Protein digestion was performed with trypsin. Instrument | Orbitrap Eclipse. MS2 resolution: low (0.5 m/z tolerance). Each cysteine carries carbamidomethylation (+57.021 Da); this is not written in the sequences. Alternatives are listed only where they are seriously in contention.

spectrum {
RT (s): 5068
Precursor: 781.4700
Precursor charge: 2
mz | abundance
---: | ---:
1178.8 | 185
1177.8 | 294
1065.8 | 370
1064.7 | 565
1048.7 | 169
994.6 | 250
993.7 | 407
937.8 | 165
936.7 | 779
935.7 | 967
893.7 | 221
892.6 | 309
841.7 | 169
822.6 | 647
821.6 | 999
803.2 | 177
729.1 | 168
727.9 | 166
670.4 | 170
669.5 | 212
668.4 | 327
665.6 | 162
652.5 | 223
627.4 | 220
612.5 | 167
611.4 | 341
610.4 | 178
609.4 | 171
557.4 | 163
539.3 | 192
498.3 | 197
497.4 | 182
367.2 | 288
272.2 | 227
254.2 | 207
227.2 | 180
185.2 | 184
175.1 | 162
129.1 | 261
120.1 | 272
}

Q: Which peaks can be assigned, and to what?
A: y_7 at 821.6, y_7 iso1 at 822.6, y_10 at 1064.7, y_9 at 993.7, y_10 iso1 at 1065.8, y_5 at 611.4, y_8 at 892.6, y_11 at 1177.8, b_4-H2O at 367.2, y_9 iso1 at 994.6, b_3 at 272.2, b_7-H2O at 652.5, y_8 iso1 at 893.7, b_3-H2O at 254.2, b_5 at 498.3, y_11 iso1 at 1178.8, b_2 at 185.2, y_4-NH3 or y_9(2+) at 497.4, b_11 at 1048.7, y_5 iso1 at 612.5, y_1 at 175.1

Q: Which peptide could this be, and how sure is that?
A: LASLIATAPLPPELR
Assignment confidence: 99%